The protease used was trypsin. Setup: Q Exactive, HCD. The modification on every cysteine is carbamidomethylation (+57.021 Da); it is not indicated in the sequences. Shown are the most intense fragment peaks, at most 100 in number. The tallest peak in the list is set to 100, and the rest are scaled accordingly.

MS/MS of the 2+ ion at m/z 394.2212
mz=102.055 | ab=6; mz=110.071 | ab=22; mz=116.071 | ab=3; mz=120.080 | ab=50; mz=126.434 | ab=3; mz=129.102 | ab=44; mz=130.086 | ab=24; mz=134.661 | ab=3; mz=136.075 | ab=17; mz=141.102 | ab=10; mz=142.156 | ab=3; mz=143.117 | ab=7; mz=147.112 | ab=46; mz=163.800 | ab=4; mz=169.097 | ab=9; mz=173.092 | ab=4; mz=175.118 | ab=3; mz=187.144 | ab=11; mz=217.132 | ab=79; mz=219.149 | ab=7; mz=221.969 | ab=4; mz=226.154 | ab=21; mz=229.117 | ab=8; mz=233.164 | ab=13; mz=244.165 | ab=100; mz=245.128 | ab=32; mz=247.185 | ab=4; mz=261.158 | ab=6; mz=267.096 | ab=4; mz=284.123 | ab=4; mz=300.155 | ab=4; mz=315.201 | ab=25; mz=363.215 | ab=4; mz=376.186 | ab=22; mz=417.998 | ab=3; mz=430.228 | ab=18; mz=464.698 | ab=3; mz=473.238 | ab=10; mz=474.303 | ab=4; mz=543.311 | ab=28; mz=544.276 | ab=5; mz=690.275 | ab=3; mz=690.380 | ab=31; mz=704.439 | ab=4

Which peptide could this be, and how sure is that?
PFIDAPK
Match confidence: confident

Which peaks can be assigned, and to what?
244.165 (y(2)) | 217.132 (a(2)) | 120.080 (immonium F) | 147.112 (y(1)) | 129.102 (y(1)-H2O) | 245.128 (b(2)) | 690.380 (y(6)) | 543.311 (y(5)) | 315.201 (y(3)) | 130.086 (y(1)-NH3) | 376.186 (FID internal) | 226.154 (y(2)-H2O) | 430.228 (y(4)) | 233.164 (FI-CO internal) | 141.102 (AP-CO internal) | 473.238 (b(4)) | 169.097 (AP internal) | 229.117 (ID internal) | 261.158 (FI internal) | 544.276 (b(5)) | 284.123 (DAP internal) | 300.155 (IDA internal)

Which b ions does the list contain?
b2, b4 and b5.

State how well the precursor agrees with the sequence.
We calculate m/z 394.2211, so the error is +0.3 ppm.

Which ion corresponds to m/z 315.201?
Peak m/z 315.201 -> y(3): the last 3 residues (APK), charge 1+.